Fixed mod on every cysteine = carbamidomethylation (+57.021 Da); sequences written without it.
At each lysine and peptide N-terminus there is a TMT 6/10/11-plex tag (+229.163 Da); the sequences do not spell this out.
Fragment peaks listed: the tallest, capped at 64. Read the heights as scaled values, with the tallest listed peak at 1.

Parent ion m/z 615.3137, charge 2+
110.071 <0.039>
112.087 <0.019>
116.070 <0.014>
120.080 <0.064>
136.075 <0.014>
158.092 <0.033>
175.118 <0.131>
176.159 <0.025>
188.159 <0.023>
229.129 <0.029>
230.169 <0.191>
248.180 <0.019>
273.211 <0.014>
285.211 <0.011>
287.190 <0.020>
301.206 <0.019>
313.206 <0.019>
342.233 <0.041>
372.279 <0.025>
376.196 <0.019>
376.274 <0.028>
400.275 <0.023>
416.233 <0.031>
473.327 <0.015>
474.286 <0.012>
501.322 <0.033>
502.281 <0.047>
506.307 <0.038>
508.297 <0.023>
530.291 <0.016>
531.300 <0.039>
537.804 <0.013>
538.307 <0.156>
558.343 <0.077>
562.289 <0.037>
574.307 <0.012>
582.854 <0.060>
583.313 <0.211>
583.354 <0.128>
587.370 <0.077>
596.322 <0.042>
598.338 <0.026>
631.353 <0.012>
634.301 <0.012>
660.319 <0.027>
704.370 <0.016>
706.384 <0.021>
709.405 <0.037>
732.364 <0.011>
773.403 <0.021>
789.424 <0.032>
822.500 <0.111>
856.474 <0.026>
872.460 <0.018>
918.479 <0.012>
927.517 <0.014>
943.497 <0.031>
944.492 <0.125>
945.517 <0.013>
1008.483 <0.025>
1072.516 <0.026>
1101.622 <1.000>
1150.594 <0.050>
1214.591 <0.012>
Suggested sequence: M[Oxidation]M[Oxidation]AEIFAR 0.90
Modified residues: oxidation on M1 and oxidation on M2 | Elemental formula: C50[13C]4H89N12[15N]O15S2 | Calculated monoisotopic mass: 1228.6147 Da | Precursor mass error: -1.5 ppm | Explained intensity: 23% | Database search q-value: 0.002 | Observed mass: 1228.613 Da
Peak identities: {"112.087": "imm(R-NH3)", "120.080": "imm(F)", "158.092": "y1-NH3", "175.118": "y1", "229.129": "y2-NH3", "230.169": "intact tag", "376.196": "y3-NH3", "506.307": "y4", "583.313": "p-CH4SO++", "660.319": "b4-CH4SO", "706.384": "y6", "773.403": "b5-CH4SO", "789.424": "y7-CH4SO"}

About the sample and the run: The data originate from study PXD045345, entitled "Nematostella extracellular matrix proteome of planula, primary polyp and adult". Organism: Nematostella vectensis. The sample: material: decellularized mesoglea (extracellular matrix). Cleaved with trypsin. Instrument = Q Exactive.